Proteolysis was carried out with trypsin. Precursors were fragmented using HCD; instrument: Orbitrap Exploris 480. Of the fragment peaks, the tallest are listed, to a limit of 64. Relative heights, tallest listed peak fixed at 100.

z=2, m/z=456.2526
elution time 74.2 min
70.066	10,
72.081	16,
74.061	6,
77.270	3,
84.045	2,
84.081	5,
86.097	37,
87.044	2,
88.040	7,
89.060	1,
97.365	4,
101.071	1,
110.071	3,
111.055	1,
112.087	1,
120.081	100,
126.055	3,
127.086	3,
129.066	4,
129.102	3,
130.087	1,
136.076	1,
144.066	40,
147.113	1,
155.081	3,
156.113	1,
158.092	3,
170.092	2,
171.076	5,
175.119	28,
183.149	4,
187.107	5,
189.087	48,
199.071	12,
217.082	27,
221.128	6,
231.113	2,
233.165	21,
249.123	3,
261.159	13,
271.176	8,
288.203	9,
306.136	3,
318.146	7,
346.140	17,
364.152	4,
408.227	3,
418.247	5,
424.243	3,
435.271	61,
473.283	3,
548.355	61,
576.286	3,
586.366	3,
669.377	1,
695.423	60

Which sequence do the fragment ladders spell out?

Precursor m/z 456.2526 at 2+ works out to 910.491 Da neutral mass.

y series, read from the C-terminus, beginning at water plus a proton (19.018):
y1 175.119: +156.101 = R
y2 288.203: +113.084 = L/I
y3 435.271: +147.068 = F
y4 548.355: +113.084 = L/I
y5 695.423: +147.068 = F
Spacing between the final y ion and MH+: 216.07 = a gap that could be C + L/I, or D + T, or E + S

The b-ion series, read from the N-terminus, with a start of 1.007 (one proton):
b2 217.082: +216.075 = a gap that could be C + L/I, or D + T, or E + S
b3 364.152: +147.070 = F

Sequence with mass gaps: <gap 216.075>FLFLR. L is written for L/I.

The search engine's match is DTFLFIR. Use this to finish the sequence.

216.075 = DT (calculated 216.075)
Calculated mass 910.491 Da; observed 910.491 Da.

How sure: confident
Fragment assignments: 74.06 (T immonium); 86.10 (L/I immonium); 88.04 (a1+); 112.09 (R-NH3 immonium); 120.08 (F immonium); 158.09 (y1-NH3+); 175.12 (y1+); 189.09 (a2+); 199.07 (b2-H2O+); 217.08 (b2+); 221.13 (TF-CO internal); 231.11 (TF-H2O internal); 233.17 (FL-CO internal); 249.12 (TF internal); 261.16 (FL internal); 271.18 (y2-NH3+); 288.20 (y2+); 346.14 (b3-H2O+); 364.15 (b3+); 408.23 (FLF internal); 418.25 (y3-NH3+); 435.27 (y3+); 548.36 (y4+); 695.42 (y5+)